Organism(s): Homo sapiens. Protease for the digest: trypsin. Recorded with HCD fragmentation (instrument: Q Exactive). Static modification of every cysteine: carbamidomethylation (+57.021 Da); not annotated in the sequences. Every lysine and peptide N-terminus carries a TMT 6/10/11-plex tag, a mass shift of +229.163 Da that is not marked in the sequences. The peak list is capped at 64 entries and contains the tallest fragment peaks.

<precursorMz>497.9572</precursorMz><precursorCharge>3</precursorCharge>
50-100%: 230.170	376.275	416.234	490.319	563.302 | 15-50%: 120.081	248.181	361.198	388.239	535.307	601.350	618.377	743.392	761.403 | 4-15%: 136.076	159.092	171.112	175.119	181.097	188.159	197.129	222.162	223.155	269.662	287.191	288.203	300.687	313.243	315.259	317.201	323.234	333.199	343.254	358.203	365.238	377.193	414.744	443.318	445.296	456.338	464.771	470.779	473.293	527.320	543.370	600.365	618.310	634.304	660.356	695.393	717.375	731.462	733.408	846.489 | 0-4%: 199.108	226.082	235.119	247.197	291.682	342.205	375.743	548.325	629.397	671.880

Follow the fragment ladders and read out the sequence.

The precursor at m/z 497.9572 with charge 3+ has a neutral mass of 1490.850 Da.

The y series goes from the C-terminus, and its starting value is water plus a proton (19.018):
y1 376.275: +357.257 = K(+229.16)
y2 490.319: +114.044 = N
y3 618.377: +128.058 = Q
y4 731.462: +113.085 = L/I
Difference between MH+ and the last y ion: 760.40 = an unassigned stretch

From the N-terminus, the b series, with one proton (1.007) as its origin:
b1 287.191: +286.184 = G with the terminal +229.16
b2 416.234: +129.043 = E
b3 563.302: +147.068 = F
b4 660.356: +97.054 = P
b5 761.403: +101.047 = T

This spectrum was matched to GEFPTLQNK, which has a computed mass of 1490.850 Da. The steps do not tell L from I, so the letters chosen there are not shown by the ladders.

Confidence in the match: 0.99
Peaks accounted for:
| m/z | ion |
|---|---|
| 120.08 | immonium F |
| 171.11 | internal PT-CO |
| 181.10 | internal PT-H2O |
| 199.11 | internal PT |
| 230.17 | intact tag |
| 287.19 | b1 |
| 376.28 | y1 |
| 388.24 | a2 |
| 416.23 | b2 |
| 473.29 | y2-NH3 |
| 490.32 | y2 |
| 535.31 | a3 |
| 563.30 | b3 |
| 600.37 | y3-H2O |
| 601.35 | y3-NH3 |
| 618.38 | y3 |
| 660.36 | b4 |
| 731.46 | y4 |
| 733.41 | a5 |
| 743.39 | b5-H2O |
| 761.40 | b5 |